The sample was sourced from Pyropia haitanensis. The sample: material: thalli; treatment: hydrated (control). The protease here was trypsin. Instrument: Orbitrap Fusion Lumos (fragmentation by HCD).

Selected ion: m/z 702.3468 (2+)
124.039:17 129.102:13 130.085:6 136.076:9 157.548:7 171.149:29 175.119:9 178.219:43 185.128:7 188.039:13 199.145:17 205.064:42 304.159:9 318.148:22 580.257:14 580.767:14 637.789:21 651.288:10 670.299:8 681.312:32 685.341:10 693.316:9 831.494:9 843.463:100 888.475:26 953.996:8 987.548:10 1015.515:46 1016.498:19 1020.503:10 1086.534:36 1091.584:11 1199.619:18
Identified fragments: 175.119 y(1); 304.159 y(2); 843.463 y(7); 1015.515 y(9); 1086.534 y(10); 1199.619 y(11); 205.064 b(2); 318.148 b(3); 185.128 internal LA
Call: GM(ox)LAGDPSILEER (confidence 0.99)
Calculated monoisotopic mass: 1402.6762 Da
Observed mass: 1402.679 Da
Order not fixed by the main ion series: G1-M2, G5-D6, P7-E11